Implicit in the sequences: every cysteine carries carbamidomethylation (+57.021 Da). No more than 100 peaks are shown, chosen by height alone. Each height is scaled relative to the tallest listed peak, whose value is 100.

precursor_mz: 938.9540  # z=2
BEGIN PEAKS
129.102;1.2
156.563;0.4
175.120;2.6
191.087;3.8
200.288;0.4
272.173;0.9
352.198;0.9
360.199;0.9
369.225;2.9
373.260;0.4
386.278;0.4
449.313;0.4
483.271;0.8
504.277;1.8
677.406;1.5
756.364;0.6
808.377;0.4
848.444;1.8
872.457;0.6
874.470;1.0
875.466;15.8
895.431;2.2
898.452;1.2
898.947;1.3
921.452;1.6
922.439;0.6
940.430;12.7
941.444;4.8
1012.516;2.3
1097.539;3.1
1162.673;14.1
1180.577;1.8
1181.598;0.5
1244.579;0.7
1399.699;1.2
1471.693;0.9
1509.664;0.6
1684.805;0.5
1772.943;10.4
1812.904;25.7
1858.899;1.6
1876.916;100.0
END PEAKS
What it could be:
1. KGGYGGLM[Oxidation]GVGQGSENPPR, 0.60
Fragment matches: 175.120 = y1, 272.173 = y2, 352.198 = y3-NH3, 369.225 = y3, 483.271 = y4, 756.364 = y7, 872.457 = b10-CH4SO, 1097.539 = y11, 1180.577 = y12-CH4SO, 1244.579 = y12, 1471.693 = y15, 1684.805 = b18-H2O

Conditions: The material is from Streptomyces rimosus subsp. rimosus. Sample conditions: material: cells. Cleaved with trypsin. The experiment used Q Exactive HF as its mass spectrometer. Multiply charged fragments may be listed at their singly charged m/z, since the data were charge-deconvoluted.